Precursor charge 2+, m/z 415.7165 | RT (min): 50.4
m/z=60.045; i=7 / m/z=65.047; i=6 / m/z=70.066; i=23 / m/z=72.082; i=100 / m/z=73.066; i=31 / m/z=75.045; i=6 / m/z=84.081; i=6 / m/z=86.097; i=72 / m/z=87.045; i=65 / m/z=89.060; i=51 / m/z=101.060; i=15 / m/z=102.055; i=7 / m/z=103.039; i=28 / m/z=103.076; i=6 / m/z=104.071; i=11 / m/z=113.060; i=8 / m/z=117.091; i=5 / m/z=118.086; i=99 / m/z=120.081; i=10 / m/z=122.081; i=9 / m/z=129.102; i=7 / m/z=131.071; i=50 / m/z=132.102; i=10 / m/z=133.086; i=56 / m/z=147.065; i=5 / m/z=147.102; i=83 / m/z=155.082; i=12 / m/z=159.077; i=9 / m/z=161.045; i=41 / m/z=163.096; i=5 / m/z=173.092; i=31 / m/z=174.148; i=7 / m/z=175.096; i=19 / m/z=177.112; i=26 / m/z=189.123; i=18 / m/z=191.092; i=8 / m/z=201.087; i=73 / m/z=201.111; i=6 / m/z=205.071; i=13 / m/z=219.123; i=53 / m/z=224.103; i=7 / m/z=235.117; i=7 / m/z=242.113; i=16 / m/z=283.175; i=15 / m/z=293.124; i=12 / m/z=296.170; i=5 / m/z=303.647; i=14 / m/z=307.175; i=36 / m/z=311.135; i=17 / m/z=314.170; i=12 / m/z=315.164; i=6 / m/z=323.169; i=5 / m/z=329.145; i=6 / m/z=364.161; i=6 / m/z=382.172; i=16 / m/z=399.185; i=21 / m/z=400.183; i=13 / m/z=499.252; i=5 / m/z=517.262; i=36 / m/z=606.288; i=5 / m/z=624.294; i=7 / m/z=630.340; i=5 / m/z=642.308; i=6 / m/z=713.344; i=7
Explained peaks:
m/z 60.05: imm S
m/z 70.07: imm P
m/z 72.08: imm V
m/z 86.10: imm L/I
m/z 102.06: imm E
m/z 118.09: y1
m/z 173.09: a2
m/z 189.12: y2
m/z 201.09: b2
m/z 224.10: internal-PGS-H2O
m/z 242.11: internal-PGS
m/z 314.17: b3
m/z 329.15: internal-PGSS
m/z 400.18: internal-PGSSA
m/z 499.25: y6-H2O
m/z 517.26: y6
m/z 624.29: b7-H2O
m/z 630.34: y7
m/z 642.31: b7
m/z 713.34: b8
Proposed sequence: AELPGSSAV
Conf.: 99%
Other possibilities: none
Chemical formula: C35H59N9O14
Monoisotopic mass: 829.4181 Da
Error: +0.4 ppm
Explained intensity: 40%
Bonds covered: 4 of 8
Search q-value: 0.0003
Species: Homo sapiens
Residues whose order the peaks leave open: A1-E2, P4-S7

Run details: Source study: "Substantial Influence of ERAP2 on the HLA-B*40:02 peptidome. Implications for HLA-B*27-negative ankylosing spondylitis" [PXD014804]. Sample species: Homo sapiens. The study asks how the aminopeptidase ERAP2 shapes the peptide repertoire presented by HLA-B*40:02, an MHC class I allele linked to ankylosing spondylitis. HLA-B*40:02-bound peptides from wild-type and CRISPR ERAP2-knockout C1R-B*40:02 transfectant cells were compared by label-free quantitative LC-MS/MS, with three independent preparations per cell line. Enzyme: none (no digestion step). Fragmentation: HCD; instrument: Q Exactive.